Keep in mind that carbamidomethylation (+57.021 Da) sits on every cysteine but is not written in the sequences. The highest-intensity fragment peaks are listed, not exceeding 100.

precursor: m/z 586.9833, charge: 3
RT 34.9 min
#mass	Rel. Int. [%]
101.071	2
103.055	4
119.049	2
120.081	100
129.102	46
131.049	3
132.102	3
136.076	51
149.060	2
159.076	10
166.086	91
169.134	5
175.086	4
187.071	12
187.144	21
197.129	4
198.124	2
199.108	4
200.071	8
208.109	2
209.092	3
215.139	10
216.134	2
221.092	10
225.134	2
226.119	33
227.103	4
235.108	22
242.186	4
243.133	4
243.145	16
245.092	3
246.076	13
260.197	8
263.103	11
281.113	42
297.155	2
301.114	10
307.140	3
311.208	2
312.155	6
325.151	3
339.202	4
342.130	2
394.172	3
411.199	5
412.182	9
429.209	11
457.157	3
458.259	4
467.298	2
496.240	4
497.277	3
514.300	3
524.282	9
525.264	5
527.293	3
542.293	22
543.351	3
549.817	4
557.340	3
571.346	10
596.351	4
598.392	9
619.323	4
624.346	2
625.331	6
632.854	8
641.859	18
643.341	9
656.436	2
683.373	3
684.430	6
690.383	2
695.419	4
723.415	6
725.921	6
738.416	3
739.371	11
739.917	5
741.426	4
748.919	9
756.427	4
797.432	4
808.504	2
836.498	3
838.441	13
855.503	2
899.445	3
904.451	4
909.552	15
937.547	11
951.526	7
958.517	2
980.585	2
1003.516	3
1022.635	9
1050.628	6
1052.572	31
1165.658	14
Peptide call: DANKITIVSRPSPVDF
How sure: confident, 99%
Molecular formula: C78H127N21O25 | Error: -1.8 ppm | Explained intensity: 50% | Precursor neutral mass: 1757.928 Da | Residues the ladder does not order: D1-A2, S9-R10, P11-S12
Matched peaks: 120.081: imm. F, 159.076: a(2), 166.086: y(1), 169.134: internal PV-CO, 187.071: b(2), 187.144: internal IT-CO, 197.129: internal PV, 215.139: internal IT, 242.186: internal KI, 243.145: internal NK, 263.103: y(2)-H2O, 281.113: y(2), 301.114: b(3), 312.155: internal PVD, 411.199: b(4)-H2O, 412.182: b(4)-NH3, 429.209: b(4), 496.240: internal PSPVD, 514.300: a(5), 524.282: b(5)-H2O, 525.264: b(5)-NH3, 542.293: b(5), 549.817: b(10)²⁺, 625.331: b(6)-H2O, 632.854: b(12)-H2O²⁺, 641.859: b(12)²⁺, 643.341: b(6), 690.383: b(13)²⁺, 738.416: b(7)-H2O, 739.917: b(14)²⁺, 756.427: b(7), 797.432: b(15)²⁺, 904.451: y(8), 1003.516: y(9)

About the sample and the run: The sample was prepared from Macrostomum lignano. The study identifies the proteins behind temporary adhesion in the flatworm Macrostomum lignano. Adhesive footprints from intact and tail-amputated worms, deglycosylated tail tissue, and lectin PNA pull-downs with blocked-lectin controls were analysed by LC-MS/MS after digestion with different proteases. Sample details: strain: DV1; material: adhesive footprints. Protease used: chymotrypsin. Acquisition details: instrument Q Exactive, fragmentation HCD.